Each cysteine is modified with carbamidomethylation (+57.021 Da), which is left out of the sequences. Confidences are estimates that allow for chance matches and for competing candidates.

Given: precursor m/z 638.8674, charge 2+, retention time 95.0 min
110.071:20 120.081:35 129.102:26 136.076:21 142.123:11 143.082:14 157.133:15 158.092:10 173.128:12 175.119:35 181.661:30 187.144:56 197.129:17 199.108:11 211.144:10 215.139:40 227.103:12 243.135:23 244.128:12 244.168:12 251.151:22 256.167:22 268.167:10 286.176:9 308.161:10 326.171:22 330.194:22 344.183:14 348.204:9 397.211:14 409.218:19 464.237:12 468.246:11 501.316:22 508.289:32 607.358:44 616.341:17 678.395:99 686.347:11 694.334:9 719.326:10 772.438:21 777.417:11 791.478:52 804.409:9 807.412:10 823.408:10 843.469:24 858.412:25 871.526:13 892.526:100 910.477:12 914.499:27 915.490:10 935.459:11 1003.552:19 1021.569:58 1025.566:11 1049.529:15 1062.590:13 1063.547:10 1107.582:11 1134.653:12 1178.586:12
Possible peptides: {"AALETLAVVAYR": "confident"}
Mods: none
Elemental formula: C58H97N15O17
Theoretical neutral mass: 1275.7187 Da
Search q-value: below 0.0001
Protein: Possible segregation and condensation protein ScpB (scpB, I6XCB2)
Organism: Mycobacterium tuberculosis
Order not shown by the fragments: A10-Y11
Fragment ions: y1+ = 175.119, y3+ = 409.218, y4+ = 508.289, y5+ = 607.358, y6+ = 678.395, y7+ = 791.478, y8+ = 892.526, y9+ = 1021.569, y10+ = 1134.653, b2+ = 143.082, b3+ = 256.167, y1-NH3+ = 158.092, y9-H2O+ = 1003.552, b5-H2O+ = 468.246, int(LE) = 243.135, int(TLA-H2O) = 268.167, int(TLA) = 286.176, int(LET-H2O) = 326.171, int(LET) = 344.183, Imm-Y = 136.076
Likely co-fragmented peptide: TLFAAGVDAAALR (2+), giving b2+ = 215.139, y5+ = 501.316, y6+ = 616.341, y8+ = 772.438, y9+ = 843.469

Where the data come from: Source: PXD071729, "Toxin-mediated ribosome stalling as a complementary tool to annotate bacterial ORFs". Taxonomy: Mycobacterium tuberculosis H37Rv. Cleaved with trypsin. The peptides were measured on Orbitrap Eclipse.